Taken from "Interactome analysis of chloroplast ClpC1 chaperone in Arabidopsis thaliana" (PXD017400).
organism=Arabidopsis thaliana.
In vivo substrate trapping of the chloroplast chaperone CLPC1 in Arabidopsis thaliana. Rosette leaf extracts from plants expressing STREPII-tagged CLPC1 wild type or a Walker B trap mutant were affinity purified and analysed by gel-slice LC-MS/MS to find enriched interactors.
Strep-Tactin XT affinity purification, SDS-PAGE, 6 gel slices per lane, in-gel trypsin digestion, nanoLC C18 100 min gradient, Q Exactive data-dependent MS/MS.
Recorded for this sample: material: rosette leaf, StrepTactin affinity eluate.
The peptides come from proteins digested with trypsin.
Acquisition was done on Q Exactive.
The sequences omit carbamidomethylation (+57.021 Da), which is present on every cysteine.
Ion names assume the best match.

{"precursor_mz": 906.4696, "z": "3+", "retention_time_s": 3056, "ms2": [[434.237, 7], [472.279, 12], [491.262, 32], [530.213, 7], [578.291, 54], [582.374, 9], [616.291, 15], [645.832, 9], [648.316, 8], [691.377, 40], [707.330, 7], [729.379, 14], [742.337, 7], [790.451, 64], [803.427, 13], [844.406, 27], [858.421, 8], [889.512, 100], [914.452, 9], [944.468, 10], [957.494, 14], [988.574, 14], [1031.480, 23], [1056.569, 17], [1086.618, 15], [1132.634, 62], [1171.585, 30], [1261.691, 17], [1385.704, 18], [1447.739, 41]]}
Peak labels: 434.237 [y4], 491.262 [y5], 578.291 [y6], 691.377 [y7], 790.451 [y8], 844.406 [b8], 889.512 [y9], 957.494 [b9], 988.574 [y10], 1056.569 [b10], 1132.634 [y12], 1171.585 [b11], 1261.691 [y13], 1385.704 [b13], 1447.739 [y15]
Likeliest peptide: DIKEGDSVIVDVDAEGSVVVLSGTTGR 99%
Chemical formula: C114H193N31O45
Monoisotopic mass: 2716.3767 Da
Precursor mass error: +3.8 ppm
Bonds covered: 15 of 26
Neutral mass: 2716.387 Da
Residues the ladder does not order: D1-V8, G16-S17, T24-R27